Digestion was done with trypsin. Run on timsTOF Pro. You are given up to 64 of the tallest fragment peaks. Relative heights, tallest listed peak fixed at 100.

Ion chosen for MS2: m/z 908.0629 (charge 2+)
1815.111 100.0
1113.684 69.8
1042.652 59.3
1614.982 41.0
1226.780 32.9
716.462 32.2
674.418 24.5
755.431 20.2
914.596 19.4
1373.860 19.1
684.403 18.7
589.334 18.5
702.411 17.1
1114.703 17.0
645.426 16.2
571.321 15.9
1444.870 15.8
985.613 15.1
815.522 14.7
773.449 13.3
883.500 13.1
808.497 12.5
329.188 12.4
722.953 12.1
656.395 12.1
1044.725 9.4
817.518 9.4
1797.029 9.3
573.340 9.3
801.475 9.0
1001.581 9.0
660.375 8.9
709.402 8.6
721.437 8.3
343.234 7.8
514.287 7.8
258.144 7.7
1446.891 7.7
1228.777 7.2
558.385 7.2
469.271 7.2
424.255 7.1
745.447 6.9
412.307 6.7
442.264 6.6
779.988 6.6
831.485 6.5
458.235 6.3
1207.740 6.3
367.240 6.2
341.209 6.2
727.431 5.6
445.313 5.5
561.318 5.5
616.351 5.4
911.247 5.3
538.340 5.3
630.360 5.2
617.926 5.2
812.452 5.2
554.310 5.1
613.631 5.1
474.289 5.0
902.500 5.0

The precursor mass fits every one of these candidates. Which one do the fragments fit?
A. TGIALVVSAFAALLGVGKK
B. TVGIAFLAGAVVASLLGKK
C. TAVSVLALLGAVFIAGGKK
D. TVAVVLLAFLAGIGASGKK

B
For the b and y ions, the match counts are 0 for A, 17 for B, 1 for C and 3 for D.

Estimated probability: 99%
Fragment annotation:
258.144 → b3
424.255 → b5-H2O
442.264 → b5
445.313 → y4
558.385 → y5
571.321 → b6-H2O
589.334 → b6
645.426 → y6
674.418 → a7
684.403 → b7-H2O
702.411 → b7
716.462 → y7
722.953 → y15^2+
755.431 → b8-H2O
773.449 → b8
812.452 → b9-H2O
815.522 → y8
883.500 → b10-H2O
914.596 → y9
1042.652 → y11
1113.684 → y12
1226.780 → y13
1373.860 → y14
1444.870 → y15
1614.982 → y17